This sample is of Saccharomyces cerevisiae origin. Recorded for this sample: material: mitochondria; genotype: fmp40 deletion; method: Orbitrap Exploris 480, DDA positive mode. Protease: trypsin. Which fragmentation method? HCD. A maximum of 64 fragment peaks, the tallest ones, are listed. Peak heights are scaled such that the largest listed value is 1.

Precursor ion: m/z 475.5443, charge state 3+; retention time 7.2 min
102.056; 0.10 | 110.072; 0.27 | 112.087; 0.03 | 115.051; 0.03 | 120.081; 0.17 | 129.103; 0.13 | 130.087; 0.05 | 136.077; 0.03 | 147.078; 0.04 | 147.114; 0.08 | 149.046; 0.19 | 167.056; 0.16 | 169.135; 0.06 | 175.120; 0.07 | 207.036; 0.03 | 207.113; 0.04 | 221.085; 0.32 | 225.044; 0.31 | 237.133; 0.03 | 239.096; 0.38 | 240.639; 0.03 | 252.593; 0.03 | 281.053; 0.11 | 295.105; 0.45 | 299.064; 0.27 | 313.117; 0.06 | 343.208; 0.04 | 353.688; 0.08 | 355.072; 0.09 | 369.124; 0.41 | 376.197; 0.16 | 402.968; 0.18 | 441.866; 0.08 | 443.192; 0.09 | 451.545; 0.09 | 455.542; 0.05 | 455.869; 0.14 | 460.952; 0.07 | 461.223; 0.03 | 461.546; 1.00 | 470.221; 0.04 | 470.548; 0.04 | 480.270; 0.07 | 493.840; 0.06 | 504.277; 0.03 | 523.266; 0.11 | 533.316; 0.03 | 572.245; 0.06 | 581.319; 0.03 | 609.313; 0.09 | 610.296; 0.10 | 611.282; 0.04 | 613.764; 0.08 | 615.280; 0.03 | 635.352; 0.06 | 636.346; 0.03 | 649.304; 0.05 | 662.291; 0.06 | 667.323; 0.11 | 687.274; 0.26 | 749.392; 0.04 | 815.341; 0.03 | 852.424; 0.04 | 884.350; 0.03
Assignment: NRGDEDAGSFSNR (secure, 99%)
Molecular formula: C55H85N21O24
Precursor error: +2.4 ppm
Intensity explained: 18%
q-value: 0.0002
Observed mass: 1423.611 Da
Ion assignments:
imm. E 102.056
imm. R-17 112.087
imm. F 120.081
b2^2 136.077
y1 175.120
y3 376.197
y4 523.266
b5 572.245
y5 610.296
y6-18 649.304
y6 667.323
b6 687.274
b8 815.341
b9-18 884.350